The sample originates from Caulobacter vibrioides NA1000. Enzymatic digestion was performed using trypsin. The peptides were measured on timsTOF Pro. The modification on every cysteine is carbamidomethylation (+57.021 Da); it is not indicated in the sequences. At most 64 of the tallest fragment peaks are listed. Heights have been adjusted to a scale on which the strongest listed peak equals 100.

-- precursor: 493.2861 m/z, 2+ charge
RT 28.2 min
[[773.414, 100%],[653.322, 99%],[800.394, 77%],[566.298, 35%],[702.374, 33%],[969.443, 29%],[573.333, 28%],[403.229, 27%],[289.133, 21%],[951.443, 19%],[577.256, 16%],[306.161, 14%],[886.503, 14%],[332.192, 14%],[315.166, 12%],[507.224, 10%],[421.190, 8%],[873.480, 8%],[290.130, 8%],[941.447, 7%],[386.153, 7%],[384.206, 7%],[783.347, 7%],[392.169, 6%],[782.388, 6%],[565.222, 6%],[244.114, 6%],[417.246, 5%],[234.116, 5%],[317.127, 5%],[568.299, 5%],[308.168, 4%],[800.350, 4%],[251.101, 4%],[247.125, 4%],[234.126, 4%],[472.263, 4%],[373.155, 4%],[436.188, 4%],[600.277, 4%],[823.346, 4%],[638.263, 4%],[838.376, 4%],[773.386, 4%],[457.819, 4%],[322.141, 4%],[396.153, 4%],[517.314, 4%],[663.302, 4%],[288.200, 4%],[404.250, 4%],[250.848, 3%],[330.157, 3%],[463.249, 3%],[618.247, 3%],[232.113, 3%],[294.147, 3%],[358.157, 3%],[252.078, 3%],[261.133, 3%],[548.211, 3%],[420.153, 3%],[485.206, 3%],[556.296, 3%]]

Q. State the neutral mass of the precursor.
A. 984.558 Da, from (m/z − 1.00728) × 2.

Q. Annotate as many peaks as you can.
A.
288.200  y2
417.246  y3
573.333  y5
702.374  y6
773.414  y7
886.503  y8

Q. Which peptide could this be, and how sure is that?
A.
  VLAEGVELR, 99%

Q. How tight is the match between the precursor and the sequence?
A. m/z (calc) = 493.2875; error = -2.8 ppm.

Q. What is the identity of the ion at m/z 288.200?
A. m/z 288.200 = y2; the last 2 residues (LR), charge 1+.

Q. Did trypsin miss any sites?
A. None present.

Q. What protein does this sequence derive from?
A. histidine kinase (CCNA_03272, A0A0H3CB79), residues 81 to 89.